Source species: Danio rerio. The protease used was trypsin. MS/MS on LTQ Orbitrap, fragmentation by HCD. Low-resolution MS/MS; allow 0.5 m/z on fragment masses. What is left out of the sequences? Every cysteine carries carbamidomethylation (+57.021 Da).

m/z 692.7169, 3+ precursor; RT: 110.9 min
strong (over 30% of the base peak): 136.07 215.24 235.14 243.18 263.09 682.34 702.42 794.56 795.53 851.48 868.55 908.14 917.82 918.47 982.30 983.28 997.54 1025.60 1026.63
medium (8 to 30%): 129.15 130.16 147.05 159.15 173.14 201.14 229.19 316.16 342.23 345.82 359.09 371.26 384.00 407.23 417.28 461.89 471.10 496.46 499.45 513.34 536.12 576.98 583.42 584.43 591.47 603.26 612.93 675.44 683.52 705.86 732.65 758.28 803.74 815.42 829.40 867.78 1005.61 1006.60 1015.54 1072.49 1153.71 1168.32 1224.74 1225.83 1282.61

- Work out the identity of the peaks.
  y1 +K at 147.05; y5 at 583.42; y6 +V at 682.34; y7 +I at 795.53; y9 +PI at 1005.61; y12++ +ERL at 702.42; y13++ +W[Oxidation] at 803.74; y14++ +E at 867.78; y15++ +V at 917.82; y16++ +E at 982.30; b2 +LE at 243.18; b3 +V at 342.23; b4 +E at 471.10; y1-H2O at 129.15; y2-NH3 at 201.14; a2 at 215.24; y13+++ or b8++ at 536.12; imm(Y) at 136.07

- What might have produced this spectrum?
    LEVEW[Oxidation]ERLPIIVTTYAK (prob. 0.90)